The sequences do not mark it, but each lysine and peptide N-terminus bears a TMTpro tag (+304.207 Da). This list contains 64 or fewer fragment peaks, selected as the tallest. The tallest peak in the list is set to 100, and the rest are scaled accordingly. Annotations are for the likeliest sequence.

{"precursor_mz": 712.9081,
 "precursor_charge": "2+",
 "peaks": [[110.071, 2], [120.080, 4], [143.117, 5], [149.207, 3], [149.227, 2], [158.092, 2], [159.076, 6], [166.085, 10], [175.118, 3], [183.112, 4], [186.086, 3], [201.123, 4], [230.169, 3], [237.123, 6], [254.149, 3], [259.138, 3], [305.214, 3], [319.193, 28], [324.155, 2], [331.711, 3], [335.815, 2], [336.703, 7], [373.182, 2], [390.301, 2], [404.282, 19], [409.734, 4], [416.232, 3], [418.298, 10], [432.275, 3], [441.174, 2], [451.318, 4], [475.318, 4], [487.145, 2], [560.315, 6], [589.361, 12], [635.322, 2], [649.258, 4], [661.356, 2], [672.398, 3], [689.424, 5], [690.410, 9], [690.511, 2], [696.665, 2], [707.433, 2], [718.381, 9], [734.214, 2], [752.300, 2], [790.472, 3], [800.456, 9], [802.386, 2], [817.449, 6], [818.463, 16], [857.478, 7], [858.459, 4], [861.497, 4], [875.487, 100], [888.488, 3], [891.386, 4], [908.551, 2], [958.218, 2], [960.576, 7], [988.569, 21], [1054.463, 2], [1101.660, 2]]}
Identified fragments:
- 166.09: y1 +F
- 237.12: y2 +A
- 324.16: y3 +S
- 418.30: b1 +L
- 475.32: b2 +G
- 589.36: b3 +N
- 690.41: b4 +T
- 818.46: b5 +Q
- 875.49: b6 +G
- 988.57: b7 +I
- 1101.66: b8 +I
- 718.38: y7-17
- 672.40: b4-18
- 800.46: b5-18
- 857.48: b6-18
- 858.46: b6-17
- 390.30: a1
- 790.47: a5
- 960.58: a7
- 158.09: int QG-28
- 159.08: int SA
- 183.11: int IS-18
- 186.09: int QG
- 201.12: int IS
- 120.08: Imm-F
- 305.21: intact tag
Putative peptide: LGNTQGIISAF [99%]
PTMs: only the fixed ones
Chemical formula: C58[13C]7H106N14[15N]2O19
Explained intensity: 62%
Cleavages seen: 10 of 10
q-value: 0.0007
Protein match: ATP synthase peripheral stalk subunit OSCP, mitochondrial (Atp5po, Q9DB20)
Species: Mus musculus
Observed mass: 1423.802 Da

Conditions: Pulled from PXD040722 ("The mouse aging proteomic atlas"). Material from Mus musculus was analysed. The sample: strain: C57BL/6J; genotype: wild type; mixed in run: ages 6, 15, 24 and 30 months. Digestion: trypsin. Acquisition instrument: Orbitrap Fusion Lumos.